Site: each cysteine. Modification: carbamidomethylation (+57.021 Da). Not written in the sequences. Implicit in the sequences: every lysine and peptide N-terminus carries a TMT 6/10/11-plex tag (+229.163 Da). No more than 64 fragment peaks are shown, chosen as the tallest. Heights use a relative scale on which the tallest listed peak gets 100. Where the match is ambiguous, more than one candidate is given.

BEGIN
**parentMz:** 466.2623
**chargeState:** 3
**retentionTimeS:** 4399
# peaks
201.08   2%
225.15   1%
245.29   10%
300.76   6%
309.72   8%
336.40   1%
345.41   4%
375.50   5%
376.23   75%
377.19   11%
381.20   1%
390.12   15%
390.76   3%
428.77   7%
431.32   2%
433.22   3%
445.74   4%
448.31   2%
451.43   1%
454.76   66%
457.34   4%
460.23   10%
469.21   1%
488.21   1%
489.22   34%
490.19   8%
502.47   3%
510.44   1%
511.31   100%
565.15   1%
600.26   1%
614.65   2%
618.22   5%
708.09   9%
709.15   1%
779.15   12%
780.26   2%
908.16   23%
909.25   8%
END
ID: FSDEAELK - 0.98
Molecular formula: C57[13C]8H103N11[15N]2O20
Calculated monoisotopic mass: 1395.7651 Da
Explained intensity: 86%
Cleavages seen: 4 of 7
From protein: Neogenin (Neo1, P97798)
Organism: Mus musculus
Neutral mass: 1395.765 Da
Residues the ladder does not order: F1-E4
Peak labels:
y2++	245.29
y3++	309.72
y1	376.23
b5++	390.12
b6-H2O++	445.74
b6++	454.76
parent-H2O+++	460.23
y2	489.22
y2 isotope	490.19
b7++	511.31
y3	618.22
b4	708.09
b4 isotope	709.15
b5	779.15
b5 isotope	780.26
b6	908.16
b6 isotope	909.25

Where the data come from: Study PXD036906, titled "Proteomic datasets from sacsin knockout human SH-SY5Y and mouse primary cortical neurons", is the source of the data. This sample is of Mus musculus origin. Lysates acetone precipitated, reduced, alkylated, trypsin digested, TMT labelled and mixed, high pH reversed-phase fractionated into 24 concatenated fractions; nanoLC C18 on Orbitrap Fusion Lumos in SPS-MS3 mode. Digested with trypsin. The experiment used CID for fragmentation. Fragment tolerance: 0.5 m/z.